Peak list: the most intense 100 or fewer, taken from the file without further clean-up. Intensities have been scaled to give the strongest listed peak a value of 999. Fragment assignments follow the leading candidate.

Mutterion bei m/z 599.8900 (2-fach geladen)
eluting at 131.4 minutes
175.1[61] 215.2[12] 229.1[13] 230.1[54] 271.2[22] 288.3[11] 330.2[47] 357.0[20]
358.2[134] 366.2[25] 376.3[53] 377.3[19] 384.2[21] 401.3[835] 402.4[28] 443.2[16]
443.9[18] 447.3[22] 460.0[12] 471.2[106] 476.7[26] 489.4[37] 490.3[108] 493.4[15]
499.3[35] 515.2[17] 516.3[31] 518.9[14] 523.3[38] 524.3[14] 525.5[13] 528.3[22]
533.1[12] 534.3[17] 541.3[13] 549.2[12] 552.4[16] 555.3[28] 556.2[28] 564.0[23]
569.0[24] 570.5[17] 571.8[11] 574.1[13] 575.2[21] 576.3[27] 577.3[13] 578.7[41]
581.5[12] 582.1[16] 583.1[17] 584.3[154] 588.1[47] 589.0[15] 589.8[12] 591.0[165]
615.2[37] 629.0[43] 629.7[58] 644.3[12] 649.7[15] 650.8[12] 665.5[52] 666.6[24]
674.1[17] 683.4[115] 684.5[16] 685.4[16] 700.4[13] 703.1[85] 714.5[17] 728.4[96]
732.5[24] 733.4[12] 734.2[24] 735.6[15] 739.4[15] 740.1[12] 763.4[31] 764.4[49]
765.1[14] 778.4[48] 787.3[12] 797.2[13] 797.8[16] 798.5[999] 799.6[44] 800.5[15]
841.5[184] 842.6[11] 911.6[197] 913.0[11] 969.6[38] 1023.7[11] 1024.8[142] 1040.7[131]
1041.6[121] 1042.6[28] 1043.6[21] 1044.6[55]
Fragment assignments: [(175.1, "y1"), (271.2, "y2-NH3"), (330.2, "a1"), (358.2, "b1"), (384.2, "y3-NH3"), (401.3, "y3"), (402.4, "y3 iso1"), (471.2, "b2"), (499.3, "y4-NH3"), (516.3, "y4"), (584.3, "b3"), (591.0, "parent-H2O^2"), (665.5, "b4-H2O"), (666.6, "b4-H2O iso1"), (683.4, "b4"), (684.5, "b4 iso1"), (728.4, "y6"), (798.5, "b5"), (799.6, "b5 iso1"), (841.5, "y7"), (842.6, "y7 iso1"), (911.6, "b6"), (1024.8, "b7")]
Top candidate: (tmt)-QLLVDLLR, probability 99%
Modified residues: a TMT 6/10/11-plex tag on the N-terminus
Chemical formula: C52[13C]4H100N13[15N]O14
Monoisotopic mass: 1197.7648 Da
Intensity explained: 63%
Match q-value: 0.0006
Species: Paratrimastix pyriformis

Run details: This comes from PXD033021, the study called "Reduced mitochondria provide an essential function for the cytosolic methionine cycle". Material from Paratrimastix pyriformis was analysed. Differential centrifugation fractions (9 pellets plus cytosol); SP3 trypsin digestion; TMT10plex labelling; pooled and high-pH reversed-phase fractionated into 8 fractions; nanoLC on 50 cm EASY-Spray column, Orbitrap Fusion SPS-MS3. Sample conditions: material: cells; tmt channels: differential centrifugation subcellular fractions (LOPIT). Proteins were cut into peptides with trypsin. Acquisition details: instrument Orbitrap Fusion, fragmentation CID. The fragment scans are low resolution (about ±0.5 m/z).